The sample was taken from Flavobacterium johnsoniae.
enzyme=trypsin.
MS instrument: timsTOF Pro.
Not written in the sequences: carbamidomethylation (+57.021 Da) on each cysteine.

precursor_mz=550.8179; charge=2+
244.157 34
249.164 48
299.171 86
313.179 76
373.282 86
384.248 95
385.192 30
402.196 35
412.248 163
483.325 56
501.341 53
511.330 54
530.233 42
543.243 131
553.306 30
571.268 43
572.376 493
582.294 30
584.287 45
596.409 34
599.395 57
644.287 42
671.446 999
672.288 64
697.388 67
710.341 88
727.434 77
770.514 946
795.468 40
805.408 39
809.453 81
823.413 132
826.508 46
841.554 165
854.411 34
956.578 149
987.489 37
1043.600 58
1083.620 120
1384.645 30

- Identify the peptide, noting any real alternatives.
  GSN(deam)AVVAQLIK (prob. 0.99)

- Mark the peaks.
  int(VAQ) 299.171
y3 373.282
y4 501.341
y5 572.376
b7-H2O 582.294
y6 671.446
b8-H2O 710.341
y7 770.514
y8 841.554
y9 956.578
y10 1043.600

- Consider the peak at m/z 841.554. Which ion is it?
  It is y8 at m/z 841.554: the last 8 residues (AVVAQLIK), charge 1+.

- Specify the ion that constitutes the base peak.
  m/z 671.446 represents y6, namely the last 6 residues (VAQLIK), charge 1+.

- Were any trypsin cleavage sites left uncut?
  No site was missed.

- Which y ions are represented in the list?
  y3, y4, y5, y6, y7, y8, y9 and y10.